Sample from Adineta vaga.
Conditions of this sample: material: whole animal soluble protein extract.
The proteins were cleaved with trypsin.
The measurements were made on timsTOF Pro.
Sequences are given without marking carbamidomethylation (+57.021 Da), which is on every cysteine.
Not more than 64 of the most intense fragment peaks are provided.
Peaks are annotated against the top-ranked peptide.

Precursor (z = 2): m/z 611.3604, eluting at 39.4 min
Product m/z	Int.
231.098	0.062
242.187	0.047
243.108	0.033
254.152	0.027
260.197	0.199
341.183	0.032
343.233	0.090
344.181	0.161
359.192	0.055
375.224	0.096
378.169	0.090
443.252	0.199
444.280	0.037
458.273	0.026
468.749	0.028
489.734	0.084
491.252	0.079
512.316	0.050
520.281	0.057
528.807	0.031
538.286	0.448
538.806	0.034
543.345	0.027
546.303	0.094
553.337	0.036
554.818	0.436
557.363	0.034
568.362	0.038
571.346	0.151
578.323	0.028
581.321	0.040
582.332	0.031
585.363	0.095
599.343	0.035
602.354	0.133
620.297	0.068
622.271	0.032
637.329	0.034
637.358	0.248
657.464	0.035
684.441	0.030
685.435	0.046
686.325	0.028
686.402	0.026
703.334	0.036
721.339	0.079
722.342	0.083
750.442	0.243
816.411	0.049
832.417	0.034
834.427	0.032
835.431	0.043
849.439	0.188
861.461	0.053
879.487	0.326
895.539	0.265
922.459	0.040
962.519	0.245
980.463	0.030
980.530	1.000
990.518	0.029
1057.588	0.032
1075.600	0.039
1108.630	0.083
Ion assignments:
* 260.197 = y2
* 375.224 = y3
* 538.286 = y4
* 637.358 = y5
* 750.442 = y6
* 879.487 = y7
* 980.530 = y8
* 1108.630 = y9
* 554.818 = y9 2+
* 242.187 = b2
* 343.233 = b3
* 585.363 = b5
* 684.441 = b6
* 962.519 = b8
* 1075.600 = b9
* 520.281 = y4-H2O
* 861.461 = y7-H2O
* 546.303 = y9-NH3 2+
* 1057.588 = b9-H2O
* 557.363 = a5
* 602.354 = prec-H2O 2+
* 231.098 = TE internal
* 341.183 = KTE-H2O internal
* 344.181 = TEL internal
* 359.192 = KTE internal
* 378.169 = VYN[Deamidated] internal
* 443.252 = TELV internal
* 491.252 = LVYN[Deamidated] internal
Best candidate: IKTELVYN[Deamidated]LK, 0.99
PTMs: deamidation on N8; Monoisotopic mass: 1220.7016 Da; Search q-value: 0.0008; Order taken from the database: none